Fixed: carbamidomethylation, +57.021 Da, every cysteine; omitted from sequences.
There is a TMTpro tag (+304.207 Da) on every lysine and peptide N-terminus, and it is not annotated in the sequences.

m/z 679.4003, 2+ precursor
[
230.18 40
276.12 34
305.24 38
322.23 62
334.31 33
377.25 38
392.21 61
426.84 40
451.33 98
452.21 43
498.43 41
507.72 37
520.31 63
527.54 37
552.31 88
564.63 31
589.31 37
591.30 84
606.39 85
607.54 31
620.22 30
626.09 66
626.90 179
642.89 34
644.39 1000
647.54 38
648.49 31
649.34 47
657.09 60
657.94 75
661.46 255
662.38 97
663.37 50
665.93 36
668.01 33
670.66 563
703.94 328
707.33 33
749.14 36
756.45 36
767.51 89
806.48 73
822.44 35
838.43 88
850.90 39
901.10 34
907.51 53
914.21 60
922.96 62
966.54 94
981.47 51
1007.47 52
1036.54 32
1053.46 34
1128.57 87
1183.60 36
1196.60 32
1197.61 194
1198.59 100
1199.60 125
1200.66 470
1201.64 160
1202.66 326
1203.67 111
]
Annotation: 392.21 -> b(1), 451.33 -> y(1), 520.31 -> b(3), 552.31 -> y(2), 591.30 -> b(4), 670.66 -> p-18^2+, 767.51 -> y(4), 806.48 -> b(6), 838.43 -> y(5), 907.51 -> b(7), 966.54 -> y(7)
Call: SGAASQTK
How sure: 95%
Modified residues: only the fixed ones; Elemental formula: C45[13C]14H102N12[15N]4O19; Monoisotopic mass: 1356.7858 Da; Mass error: +0.2 ppm; Share of listed intensity explained: 21%; Backbone bonds with an ion: 5 of 7; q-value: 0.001; From protein: Apoptosis-stimulating of p53 protein 2 (TP53BP2, Q13625); Location: 395-402; Organism: Homo sapiens; Precursor neutral mass: 1356.786 Da; Order taken from the database: G2-A3, S5-Q6

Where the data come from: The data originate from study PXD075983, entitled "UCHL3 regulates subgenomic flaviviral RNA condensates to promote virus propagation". The sample under study is from Homo sapiens. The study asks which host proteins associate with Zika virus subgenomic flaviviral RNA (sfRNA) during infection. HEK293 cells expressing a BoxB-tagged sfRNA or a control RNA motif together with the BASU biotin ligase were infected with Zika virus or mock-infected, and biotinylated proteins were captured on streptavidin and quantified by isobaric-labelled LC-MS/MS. The sample: strain: HEK293; material: streptavidin pulldown of cell lysate; extract: biotinylated proteins (BASU proximity labelling, streptavidin enrichment); mixed conditions: ZIKV sfRNA-BoxB or control RNA motif, Zika virus or mock infection. Digestion enzyme: trypsin. Recorded with CID fragmentation (instrument: Q Exactive HF). Expect fragment mass errors of up to 0.5 m/z.